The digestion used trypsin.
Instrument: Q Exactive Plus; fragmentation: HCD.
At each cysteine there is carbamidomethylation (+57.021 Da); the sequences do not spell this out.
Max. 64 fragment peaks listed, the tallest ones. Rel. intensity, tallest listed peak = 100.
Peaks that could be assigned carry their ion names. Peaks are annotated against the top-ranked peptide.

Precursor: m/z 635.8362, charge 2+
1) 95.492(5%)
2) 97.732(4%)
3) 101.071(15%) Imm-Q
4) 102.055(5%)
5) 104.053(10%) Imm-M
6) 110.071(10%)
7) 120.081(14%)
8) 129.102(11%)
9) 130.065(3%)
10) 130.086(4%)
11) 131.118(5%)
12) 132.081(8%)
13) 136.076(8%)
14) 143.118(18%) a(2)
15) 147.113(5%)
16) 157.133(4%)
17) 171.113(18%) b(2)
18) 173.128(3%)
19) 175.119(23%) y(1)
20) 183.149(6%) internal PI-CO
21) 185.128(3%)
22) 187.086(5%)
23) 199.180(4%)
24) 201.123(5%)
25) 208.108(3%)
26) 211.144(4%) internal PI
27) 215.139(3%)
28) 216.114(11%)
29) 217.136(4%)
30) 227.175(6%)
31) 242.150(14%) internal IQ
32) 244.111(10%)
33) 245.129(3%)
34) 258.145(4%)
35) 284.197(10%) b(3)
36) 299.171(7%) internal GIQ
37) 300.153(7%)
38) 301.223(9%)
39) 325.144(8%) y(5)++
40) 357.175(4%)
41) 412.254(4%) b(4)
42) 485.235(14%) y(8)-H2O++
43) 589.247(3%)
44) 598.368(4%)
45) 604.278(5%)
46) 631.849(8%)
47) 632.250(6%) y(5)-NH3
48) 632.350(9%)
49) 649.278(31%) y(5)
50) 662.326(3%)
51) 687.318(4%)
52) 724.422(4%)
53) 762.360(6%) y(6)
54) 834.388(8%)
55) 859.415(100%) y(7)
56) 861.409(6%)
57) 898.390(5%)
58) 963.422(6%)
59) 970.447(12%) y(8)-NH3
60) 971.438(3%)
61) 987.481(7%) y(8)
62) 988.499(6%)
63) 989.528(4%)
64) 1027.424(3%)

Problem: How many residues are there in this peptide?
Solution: The peptide has 11 residues.

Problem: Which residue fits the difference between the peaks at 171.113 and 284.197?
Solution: Peak-to-peak difference 113.084; matches leucine or isoleucine (L/I), residue mass 113.084.

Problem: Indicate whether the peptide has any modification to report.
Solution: No.

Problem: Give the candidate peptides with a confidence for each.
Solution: LGIQPIPMMDR
Match confidence: high, 99%

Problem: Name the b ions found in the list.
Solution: b2, b3 and b4.

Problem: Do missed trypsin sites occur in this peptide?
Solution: Zero missed sites.

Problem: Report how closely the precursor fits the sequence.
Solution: The deviation from the calculated m/z of 635.8360 is +0.4 ppm.